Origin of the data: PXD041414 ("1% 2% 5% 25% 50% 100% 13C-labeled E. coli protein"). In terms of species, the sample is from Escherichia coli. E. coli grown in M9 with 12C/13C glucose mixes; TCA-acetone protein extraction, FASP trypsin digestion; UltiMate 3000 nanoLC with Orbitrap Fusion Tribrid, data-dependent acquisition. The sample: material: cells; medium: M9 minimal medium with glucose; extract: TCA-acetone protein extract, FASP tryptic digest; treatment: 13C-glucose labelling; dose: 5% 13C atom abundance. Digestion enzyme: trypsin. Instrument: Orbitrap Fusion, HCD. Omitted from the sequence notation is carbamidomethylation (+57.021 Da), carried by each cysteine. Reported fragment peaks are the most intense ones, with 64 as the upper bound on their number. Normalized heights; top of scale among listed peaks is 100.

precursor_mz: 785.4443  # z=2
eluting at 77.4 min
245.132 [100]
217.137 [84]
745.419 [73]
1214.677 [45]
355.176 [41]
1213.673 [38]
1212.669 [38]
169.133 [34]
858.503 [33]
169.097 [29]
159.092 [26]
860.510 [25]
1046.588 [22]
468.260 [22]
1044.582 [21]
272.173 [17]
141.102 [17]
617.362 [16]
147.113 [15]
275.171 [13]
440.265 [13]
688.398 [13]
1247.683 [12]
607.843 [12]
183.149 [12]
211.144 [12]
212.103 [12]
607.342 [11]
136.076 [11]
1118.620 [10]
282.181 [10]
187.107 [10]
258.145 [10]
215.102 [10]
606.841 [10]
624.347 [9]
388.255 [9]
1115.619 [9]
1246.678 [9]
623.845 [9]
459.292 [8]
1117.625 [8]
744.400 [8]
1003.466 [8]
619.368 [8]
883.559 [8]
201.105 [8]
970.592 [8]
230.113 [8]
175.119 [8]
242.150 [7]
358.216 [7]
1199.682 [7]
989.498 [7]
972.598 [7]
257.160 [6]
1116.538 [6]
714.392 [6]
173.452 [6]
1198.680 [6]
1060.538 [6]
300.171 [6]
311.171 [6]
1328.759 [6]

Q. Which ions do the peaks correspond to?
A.
y1 +K: 147.113
y2 +Q: 275.171
y3 +L: 388.255
y4 +A: 459.292
y6 +GT: 617.362
y7 +A: 688.398
y8 +G: 745.419
y9 +L: 858.503
y10 +W: 1044.582
y11 +A: 1115.619
y12 +P: 1212.669
y12++: 606.841
b2 +LM: 245.132
b3 +L: 358.216
y2-H2O: 257.160
y2-NH3: 258.145
a2: 217.137
int(PA-CO): 141.102
int(PA): 169.097
int(LP-CO): 183.149
int(LP): 211.144
int(AGT-H2O): 212.103
int(AGT): 230.113
int(LQ): 242.150
int(WL-CO): 272.173
int(LPA): 282.181
int(WL): 300.171
int(PAW): 355.176
int(LPAW): 468.260
imm W: 159.092
y12++ M+1: 607.342
y12++ M+2: 607.843
y12 M+1: 1213.673
y12 M+2: 1214.677

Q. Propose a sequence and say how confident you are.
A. LMLPAWLGAGTALQK (99%)